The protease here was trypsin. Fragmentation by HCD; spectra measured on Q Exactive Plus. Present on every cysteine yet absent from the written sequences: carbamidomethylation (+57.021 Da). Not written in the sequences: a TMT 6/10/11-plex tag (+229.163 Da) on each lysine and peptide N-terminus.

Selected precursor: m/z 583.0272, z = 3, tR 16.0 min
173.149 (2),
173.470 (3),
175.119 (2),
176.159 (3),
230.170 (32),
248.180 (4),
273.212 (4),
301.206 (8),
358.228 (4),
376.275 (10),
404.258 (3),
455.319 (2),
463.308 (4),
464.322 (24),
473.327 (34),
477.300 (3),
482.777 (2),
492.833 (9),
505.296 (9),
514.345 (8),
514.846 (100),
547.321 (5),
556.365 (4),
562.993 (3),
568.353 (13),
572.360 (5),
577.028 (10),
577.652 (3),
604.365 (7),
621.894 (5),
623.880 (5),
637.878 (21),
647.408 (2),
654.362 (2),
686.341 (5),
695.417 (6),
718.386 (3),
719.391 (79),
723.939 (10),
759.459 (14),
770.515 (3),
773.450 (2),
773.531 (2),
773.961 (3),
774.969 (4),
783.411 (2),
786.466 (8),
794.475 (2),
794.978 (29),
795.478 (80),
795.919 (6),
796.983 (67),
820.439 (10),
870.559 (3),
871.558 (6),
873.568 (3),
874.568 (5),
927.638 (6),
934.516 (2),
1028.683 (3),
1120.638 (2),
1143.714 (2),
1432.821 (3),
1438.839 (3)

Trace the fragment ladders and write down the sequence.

The precursor appears at m/z 583.0272 with charge 3+; its neutral mass is 1746.060 Da.

For the y series, read from the C-terminus and start from water plus a proton (19.018):
y1 376.275: +357.257 = K(+229.16)
y2 473.327: +97.052 = P
y4 927.638: +454.311 = a gap that may be K(+229.16) + P (this step gives no order)
y5 1028.683: +101.045 = T
y6 1143.714: +115.031 = D
The last y ion falls 603.35 short of MH+, which corresponds to a gap that this step does not resolve

b-ion ladder, read starting at the N-terminus, from a single proton (1.007):
b1 301.206: +300.199 = A with the terminal +229.16
b2 358.228: +57.022 = G
b3 505.296: +147.068 = F
b4 604.365: +99.069 = V
b5 719.391: +115.026 = D
b6 820.439: +101.048 = T

From these steps alone: AGFVDT{454.311}PK.

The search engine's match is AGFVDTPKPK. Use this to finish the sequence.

454.311 = PK[TMT6plex] (calculated 454.311)
Whole peptide: calculated 1746.065 Da, measured 1746.060.

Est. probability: 99%
Assigned peaks: y1+ +K = 376.275, y2+ +P = 473.327, y4+ +PK = 927.638, y4++ = 464.322, y5+ +T = 1028.683, y5++ = 514.846, y6+ +D = 1143.714, y6++ = 572.360, y7++ +V = 621.894, y9++ +GF = 723.939, b1+ +A = 301.206, b2+ +G = 358.228, b3+ +F = 505.296, b4+ +V = 604.365, b5+ +D = 719.391, b6+ +T = 820.439, b8++ +PK = 637.878, y2-H2O+ = 455.319, a1+ = 273.212, a3+ = 477.300, precursor-H2O+++ = 577.028, internal TPK = 556.365, intact tag = 230.170